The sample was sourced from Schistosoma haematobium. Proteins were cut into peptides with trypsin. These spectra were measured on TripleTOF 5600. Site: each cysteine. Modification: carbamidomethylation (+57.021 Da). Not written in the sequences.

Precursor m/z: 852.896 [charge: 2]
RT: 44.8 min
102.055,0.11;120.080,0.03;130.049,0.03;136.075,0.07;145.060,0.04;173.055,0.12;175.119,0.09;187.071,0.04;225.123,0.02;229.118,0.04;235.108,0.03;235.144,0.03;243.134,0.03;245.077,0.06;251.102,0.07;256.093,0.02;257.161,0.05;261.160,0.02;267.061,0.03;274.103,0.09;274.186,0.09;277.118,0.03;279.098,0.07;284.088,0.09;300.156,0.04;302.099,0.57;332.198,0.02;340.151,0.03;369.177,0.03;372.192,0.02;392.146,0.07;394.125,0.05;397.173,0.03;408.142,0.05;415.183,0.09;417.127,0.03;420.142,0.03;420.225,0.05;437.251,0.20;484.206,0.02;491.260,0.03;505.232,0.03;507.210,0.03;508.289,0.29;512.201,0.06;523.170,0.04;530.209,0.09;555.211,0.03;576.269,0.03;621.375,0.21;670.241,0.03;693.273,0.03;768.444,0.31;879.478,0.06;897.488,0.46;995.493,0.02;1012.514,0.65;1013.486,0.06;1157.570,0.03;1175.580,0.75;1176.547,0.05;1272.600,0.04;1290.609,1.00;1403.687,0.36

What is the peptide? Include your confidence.
DGELDYDEFLAYVR
Reliability: near certain
Competing matches: none found

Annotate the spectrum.
102.055 = imm(E); 120.080 = imm(F); 136.075 = imm(Y); 145.060 = a2; 173.055 = b2; 175.119 = y1; 187.071 = int(GE); 225.123 = int(EL-H2O); 229.118 = int(LD); 235.108 = int(AY); 243.134 = int(EL); 245.077 = int(DE); 251.102 = int(DY-CO); 257.161 = y2-NH3; 261.160 = int(FL); 274.103 = a3; 274.186 = y2; 277.118 = int(EF); 279.098 = int(DY); 284.088 = b3-H2O; 300.156 = int(GEL); 302.099 = b3; 332.198 = int(FLA); 392.146 = int(DEF); 394.125 = int(DYD); 397.173 = b4-H2O; 408.142 = int(YDE); 415.183 = b4; 420.225 = y3-NH3; 437.251 = y3; 491.260 = y4-NH3; 505.232 = int(DEFL); 507.210 = int(LDYD); 508.289 = y4; 512.201 = b5-H2O; 523.170 = int(DYDE); 530.209 = b5; 555.211 = int(YDEF); 621.375 = y5; 693.273 = b6; 768.444 = y6; 879.478 = y7-H2O; 897.488 = y7; 995.493 = y8-NH3; 1012.514 = y8; 1157.570 = y9-H2O; 1175.580 = y9; 1272.600 = y10-H2O; 1290.609 = y10; 1403.687 = y11

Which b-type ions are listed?
b2, b3, b4, b5 and b6.

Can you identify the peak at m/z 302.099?
m/z 302.099: b3, the first 3 residues (DGE), charge 1+.

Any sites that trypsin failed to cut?
No site was missed.